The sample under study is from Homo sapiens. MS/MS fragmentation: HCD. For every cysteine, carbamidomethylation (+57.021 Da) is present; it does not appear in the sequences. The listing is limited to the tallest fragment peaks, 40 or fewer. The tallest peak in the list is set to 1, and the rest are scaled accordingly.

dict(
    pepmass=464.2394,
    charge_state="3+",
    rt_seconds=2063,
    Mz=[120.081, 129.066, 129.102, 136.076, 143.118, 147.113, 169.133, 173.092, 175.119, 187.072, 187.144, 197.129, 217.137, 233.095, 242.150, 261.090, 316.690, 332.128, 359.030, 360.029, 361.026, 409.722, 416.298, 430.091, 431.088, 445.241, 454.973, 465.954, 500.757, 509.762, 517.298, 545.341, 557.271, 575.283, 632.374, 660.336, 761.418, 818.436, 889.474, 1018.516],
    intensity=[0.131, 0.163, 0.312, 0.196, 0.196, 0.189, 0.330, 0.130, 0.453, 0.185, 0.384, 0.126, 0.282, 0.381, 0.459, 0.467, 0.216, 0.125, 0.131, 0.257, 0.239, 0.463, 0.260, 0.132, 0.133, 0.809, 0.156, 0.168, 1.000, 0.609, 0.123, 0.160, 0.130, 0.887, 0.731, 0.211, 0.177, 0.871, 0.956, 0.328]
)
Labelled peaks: b2 = 129.066 | y1 = 175.119 | int GE = 187.072 | int ME-CO = 233.095 | b3 = 242.150 | int ME = 261.090 | y5^2+ = 316.690 | int MEA = 332.128 | y7^2+ = 409.722 | y3 = 416.298 | y8^2+ = 445.241 | y9-H2O^2+ = 500.757 | y9^2+ = 509.762 | y4 = 545.341 | y10^2+ = 575.283 | y5 = 632.374 | y12^2+ = 660.336 | y6 = 761.418 | y7 = 818.436 | y8 = 889.474 | y9 = 1018.516
Match: AGLMEAGESELKR (confident, 99%)
Elemental formula: C57H99N17O21S
Mass error: +3.0 ppm
Bonds covered: 11 of 12
Source protein: T-cell surface glycoprotein CD1e, membrane-associated (CD1E, P15812)
Order not shown by the fragments: L11-K12